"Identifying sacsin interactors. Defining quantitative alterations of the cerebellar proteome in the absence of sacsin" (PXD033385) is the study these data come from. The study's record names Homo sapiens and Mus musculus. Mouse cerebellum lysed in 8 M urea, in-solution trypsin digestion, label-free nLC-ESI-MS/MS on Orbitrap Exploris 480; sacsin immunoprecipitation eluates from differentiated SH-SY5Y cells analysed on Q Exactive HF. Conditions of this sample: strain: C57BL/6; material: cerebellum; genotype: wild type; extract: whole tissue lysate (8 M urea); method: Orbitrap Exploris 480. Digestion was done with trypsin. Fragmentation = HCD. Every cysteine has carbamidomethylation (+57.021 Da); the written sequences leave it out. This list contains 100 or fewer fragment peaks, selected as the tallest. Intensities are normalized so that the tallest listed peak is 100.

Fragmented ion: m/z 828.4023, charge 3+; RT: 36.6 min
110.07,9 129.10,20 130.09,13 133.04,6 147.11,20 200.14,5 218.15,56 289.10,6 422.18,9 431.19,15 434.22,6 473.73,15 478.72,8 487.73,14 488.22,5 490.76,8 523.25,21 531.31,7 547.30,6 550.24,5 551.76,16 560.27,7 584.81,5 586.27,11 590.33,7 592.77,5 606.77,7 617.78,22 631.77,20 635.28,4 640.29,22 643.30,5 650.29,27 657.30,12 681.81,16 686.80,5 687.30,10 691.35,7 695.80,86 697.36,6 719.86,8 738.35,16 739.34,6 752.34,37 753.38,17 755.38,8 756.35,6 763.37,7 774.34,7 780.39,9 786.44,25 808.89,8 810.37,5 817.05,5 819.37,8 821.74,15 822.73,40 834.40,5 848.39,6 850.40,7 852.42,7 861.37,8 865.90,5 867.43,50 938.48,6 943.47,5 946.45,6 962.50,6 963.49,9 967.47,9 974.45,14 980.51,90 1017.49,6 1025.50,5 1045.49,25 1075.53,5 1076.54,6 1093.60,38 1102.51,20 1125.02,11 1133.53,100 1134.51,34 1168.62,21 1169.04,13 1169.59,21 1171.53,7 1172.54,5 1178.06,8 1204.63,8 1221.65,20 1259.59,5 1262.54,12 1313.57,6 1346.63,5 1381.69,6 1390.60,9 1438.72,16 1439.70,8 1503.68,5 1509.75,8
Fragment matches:
147.11,y(1)
218.15,y(2)
434.22,y(4)
590.33,y(5)
753.38,y(6)
867.43,y(7)
980.51,y(8)
490.76,y(8)²⁺
1093.60,y(9)
547.30,y(9)²⁺
1221.65,y(10)
1381.69,y(11)
691.35,y(11)²⁺
1438.72,y(12)
719.86,y(12)²⁺
1509.75,y(13)
755.38,y(13)²⁺
967.47,y(17)²⁺
697.36,y(18)³⁺
550.24,b(4)
687.30,b(5)
774.34,b(6)
861.37,b(7)
431.19,b(7)²⁺
974.45,b(8)
487.73,b(8)²⁺
1045.49,b(9)
523.25,b(9)²⁺
1102.51,b(10)
551.76,b(10)²⁺
1262.54,b(11)
631.77,b(11)²⁺
1390.60,b(12)
695.80,b(12)²⁺
1503.68,b(13)
752.34,b(13)²⁺
808.89,b(14)²⁺
865.90,b(15)²⁺
1133.53,b(19)²⁺
1169.04,b(20)²⁺
129.10,y(1)-H2O
130.09,y(1)-NH3
200.14,y(2)-H2O
850.40,y(7)-NH3
962.50,y(8)-H2O
963.49,y(8)-NH3
1204.63,y(10)-NH3
422.18,b(7)-H2O²⁺
478.72,b(8)-H2O²⁺
686.80,b(12)-H2O²⁺
1125.02,b(19)-NH3²⁺
946.45,a(8)
1017.49,a(9)
822.73,precursor-NH3³⁺
289.10,int. CQ
110.07,Imm-H
133.04,Imm-C(cam)
Interpretation: MFDRHSSLAGCQIINYRTDAK
Conf.: confident
Mods: only the fixed ones
Molecular formula: C105H167N33O33S2
Precursor mass error: +0.2 ppm
Explained intensity: 70%
Stretches of unproven order: M1-D3, T18-D19